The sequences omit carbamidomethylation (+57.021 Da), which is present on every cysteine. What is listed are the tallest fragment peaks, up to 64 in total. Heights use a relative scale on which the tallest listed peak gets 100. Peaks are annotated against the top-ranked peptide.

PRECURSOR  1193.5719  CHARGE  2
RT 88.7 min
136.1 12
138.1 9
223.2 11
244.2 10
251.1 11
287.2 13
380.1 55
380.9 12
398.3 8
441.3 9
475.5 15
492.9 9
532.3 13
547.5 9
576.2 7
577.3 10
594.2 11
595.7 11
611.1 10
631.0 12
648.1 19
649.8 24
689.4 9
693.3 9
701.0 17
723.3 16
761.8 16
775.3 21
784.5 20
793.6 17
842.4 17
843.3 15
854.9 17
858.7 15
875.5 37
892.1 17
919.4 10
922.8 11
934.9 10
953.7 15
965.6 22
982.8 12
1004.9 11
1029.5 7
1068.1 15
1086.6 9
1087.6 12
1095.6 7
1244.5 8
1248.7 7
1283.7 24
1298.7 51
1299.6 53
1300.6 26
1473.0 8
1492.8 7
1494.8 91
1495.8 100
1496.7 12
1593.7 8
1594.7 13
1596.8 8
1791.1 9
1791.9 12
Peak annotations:
ion	m/z
y6	723.3
y15	1494.8
y16 +V	1593.7
y20 2+	1004.9
b5	594.2
b7 +AQ	793.6
b5-NH3	577.3
b6-NH3	648.1
b7-H2O	775.3
b8-NH3	875.5
b10-H2O	1086.6
b10-NH3	1087.6
b12-H2O	1244.5
Y immonium	136.1
y15 isotope	1495.8
Sequence: TYNTNAQVPDSAGTATAFLCGVK (90%)
PTMs: only the fixed ones; Elemental formula: C102H160N28O36S; Monoisotopic mass: 2385.1271 Da; Error: +0.9 ppm; Share of listed intensity explained: 34%; Bonds covered: 5 of 22; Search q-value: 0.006; From protein: Alkaline phosphatase (alpl, F1Q5B5); Position in protein: 137-159; Residues the ladder does not order: T1-N3, T4-N5, A6-Q7, P9-A17, F18-K23

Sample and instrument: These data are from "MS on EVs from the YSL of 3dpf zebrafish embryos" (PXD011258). The sample derives from Danio rerio. Recorded for this sample: material: extracellular vesicles. The peptides come from proteins digested with trypsin. Fragment spectra were generated by HCD and measured on LTQ Orbitrap. Fragments were measured at unit resolution, so match them within 0.5 m/z.